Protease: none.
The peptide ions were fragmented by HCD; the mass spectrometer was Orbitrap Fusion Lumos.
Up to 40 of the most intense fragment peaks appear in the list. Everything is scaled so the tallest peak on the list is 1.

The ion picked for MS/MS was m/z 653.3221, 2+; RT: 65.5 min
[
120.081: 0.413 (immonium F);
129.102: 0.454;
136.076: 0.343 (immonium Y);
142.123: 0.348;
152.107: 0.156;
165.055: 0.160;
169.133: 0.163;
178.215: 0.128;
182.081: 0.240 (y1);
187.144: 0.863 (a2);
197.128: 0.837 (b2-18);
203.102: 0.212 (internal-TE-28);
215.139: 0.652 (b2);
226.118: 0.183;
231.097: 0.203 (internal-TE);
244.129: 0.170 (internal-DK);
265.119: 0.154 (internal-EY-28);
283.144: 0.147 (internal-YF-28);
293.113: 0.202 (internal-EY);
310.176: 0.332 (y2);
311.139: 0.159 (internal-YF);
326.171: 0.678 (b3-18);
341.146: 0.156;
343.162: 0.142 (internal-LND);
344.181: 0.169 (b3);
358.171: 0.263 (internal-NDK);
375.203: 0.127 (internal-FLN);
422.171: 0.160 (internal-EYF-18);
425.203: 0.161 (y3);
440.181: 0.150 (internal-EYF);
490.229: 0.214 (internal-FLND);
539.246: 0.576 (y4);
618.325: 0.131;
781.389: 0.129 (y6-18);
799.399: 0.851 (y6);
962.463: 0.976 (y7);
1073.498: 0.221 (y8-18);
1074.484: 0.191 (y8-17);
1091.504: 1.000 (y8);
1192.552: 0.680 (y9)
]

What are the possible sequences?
{"LTEYFLNDKY": "near certain"}